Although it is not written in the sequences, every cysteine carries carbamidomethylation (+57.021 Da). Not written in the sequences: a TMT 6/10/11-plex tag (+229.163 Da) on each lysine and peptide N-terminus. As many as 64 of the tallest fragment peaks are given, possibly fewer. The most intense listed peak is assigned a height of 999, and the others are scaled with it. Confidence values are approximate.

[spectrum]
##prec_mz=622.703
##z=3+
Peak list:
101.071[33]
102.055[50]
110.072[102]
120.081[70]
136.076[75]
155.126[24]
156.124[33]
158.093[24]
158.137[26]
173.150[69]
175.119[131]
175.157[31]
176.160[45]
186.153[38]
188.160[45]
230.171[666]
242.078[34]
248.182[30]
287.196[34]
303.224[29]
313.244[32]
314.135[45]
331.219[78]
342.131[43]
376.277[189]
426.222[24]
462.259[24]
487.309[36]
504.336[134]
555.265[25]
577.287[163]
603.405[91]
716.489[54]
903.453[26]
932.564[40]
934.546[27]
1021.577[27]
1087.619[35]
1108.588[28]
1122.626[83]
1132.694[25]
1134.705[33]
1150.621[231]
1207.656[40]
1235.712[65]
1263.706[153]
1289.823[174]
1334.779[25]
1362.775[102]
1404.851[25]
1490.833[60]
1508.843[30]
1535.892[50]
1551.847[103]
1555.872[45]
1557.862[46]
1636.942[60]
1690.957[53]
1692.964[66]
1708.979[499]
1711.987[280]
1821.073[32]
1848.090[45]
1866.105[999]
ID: TMDKSELVQK
Confidence in the match: 99%
Competing matches: none
Modifications: only the fixed ones; Chemical formula: C73[13C]12H147N16[15N]3O24S; Intensity explained: 60%; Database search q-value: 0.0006; Measured neutral mass: 1865.087 Da; Order taken from the database: none
Peaks accounted for:
mz,ion
101.071,immonium Q
102.055,immonium E
230.171,intact tag
303.224,a1
331.219,b1
376.277,y1
462.259,b2
487.309,y2-NH3
504.336,y2
577.287,b3
603.405,y3
716.489,y4
932.564,y6
934.546,b4
1021.577,b5
1122.626,a6
1150.621,b6
1235.712,a7
1263.706,b7
1289.823,y7
1334.779,a8
1362.775,b8
1404.851,y8
1490.833,b9
1535.892,y9
1866.105,p

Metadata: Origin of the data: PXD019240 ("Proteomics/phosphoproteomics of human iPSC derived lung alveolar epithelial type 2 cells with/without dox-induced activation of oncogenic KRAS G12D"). Species sampled: Homo sapiens. Protease: trypsin. Data acquired on Q Exactive HF-X. Fragment m/z values are singly charged equivalents where a charge could be assigned, and as recorded otherwise.